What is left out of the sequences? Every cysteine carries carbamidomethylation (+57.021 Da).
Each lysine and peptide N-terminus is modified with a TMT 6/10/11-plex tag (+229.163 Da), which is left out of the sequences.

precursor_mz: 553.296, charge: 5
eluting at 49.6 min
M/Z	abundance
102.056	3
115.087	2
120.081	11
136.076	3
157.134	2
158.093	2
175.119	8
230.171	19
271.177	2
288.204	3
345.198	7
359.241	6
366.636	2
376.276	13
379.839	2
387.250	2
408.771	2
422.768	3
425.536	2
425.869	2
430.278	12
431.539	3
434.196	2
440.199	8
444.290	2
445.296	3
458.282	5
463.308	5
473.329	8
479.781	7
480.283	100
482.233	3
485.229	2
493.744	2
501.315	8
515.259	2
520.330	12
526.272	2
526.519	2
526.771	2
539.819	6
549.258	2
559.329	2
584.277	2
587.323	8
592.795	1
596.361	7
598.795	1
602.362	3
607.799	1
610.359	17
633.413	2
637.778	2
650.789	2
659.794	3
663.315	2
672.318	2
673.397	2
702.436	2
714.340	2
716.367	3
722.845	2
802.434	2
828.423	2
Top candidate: EKGADFLVTEVENGGSLGSK plus a calcium ion in place of two protons (+37.947 Da), site not determined
Conf.: 0.90
Organism: Mus musculus
Observed mass: 2761.444 Da
Assignments:
y1 +K: 376.276
y2 +S: 463.308
y3 +G: 520.330
y4 +L: 633.413
y10++: 607.799
y11++ +E: 672.318
y12++ +T: 722.845
b3++ +EKG: 387.250
b4++ +A: 422.768
b5++ +D: 480.283
b7++ +FL: 610.359
y2-H2O: 445.296
y5-H2O: 702.436
y9-H2O++: 549.258
y10-H2O++: 598.795
y11-H2O++: 663.315
imm E: 102.056
imm F: 120.081
tag ion: 230.171

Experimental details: The sample was taken from Mus musculus. Recorded for this sample: strain: C57BL/6 background; material: tibialis anterior muscle; health: mixed: healthy and Duchenne muscular dystrophy models; time: 80 weeks of age; multiplexed genotypes: wild type, mdx, mdx52 (3 mice each); fraction: IEF fraction 40. The sample was digested using trypsin. Note that the data were acquired on Q Exactive with HCD fragmentation.